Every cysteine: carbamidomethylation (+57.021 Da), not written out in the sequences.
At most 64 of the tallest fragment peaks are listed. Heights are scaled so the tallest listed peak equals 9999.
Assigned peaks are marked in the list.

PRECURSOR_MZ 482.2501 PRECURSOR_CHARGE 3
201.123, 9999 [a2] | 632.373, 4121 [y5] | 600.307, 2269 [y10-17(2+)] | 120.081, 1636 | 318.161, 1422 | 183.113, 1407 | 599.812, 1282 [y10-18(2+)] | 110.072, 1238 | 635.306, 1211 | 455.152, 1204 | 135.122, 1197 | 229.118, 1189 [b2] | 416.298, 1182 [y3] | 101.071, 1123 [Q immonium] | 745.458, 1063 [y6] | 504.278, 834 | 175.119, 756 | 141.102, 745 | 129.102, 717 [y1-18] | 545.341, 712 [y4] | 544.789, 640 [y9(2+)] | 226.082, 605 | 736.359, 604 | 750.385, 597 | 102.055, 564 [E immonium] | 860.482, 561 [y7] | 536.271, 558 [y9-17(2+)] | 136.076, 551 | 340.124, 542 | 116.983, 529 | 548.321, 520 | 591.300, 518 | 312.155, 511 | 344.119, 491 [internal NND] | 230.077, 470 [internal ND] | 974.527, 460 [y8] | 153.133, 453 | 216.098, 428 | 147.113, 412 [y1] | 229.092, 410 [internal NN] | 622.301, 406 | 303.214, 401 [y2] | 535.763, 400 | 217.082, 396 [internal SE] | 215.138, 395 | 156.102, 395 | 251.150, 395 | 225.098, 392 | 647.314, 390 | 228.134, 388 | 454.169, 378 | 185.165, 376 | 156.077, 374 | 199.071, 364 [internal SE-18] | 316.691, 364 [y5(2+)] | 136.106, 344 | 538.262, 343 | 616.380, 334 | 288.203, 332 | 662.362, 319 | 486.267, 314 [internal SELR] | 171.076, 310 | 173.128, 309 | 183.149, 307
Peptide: DLQNNDISELRK
Confidence in the match: confident
Could also be: n/a
Mods: none
Formula: C59H101N19O23
Calculated monoisotopic mass: 1443.7318 Da
Error: -2.3 ppm
Intensity explained: 55%
Bonds covered: 10 of 11
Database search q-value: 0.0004
From protein: Biglycan (Bgn, P28653)

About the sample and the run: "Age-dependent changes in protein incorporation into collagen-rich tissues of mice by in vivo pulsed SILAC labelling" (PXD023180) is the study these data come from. The material is from Mus musculus. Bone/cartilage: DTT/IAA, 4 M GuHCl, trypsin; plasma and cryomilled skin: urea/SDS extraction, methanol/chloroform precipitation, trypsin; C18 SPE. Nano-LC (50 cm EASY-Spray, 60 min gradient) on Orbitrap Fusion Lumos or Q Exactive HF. Sample details: treatment: pulsed SILAC heavy lysine diet. Proteins were proteolysed with trypsin. The method of fragmentation was HCD.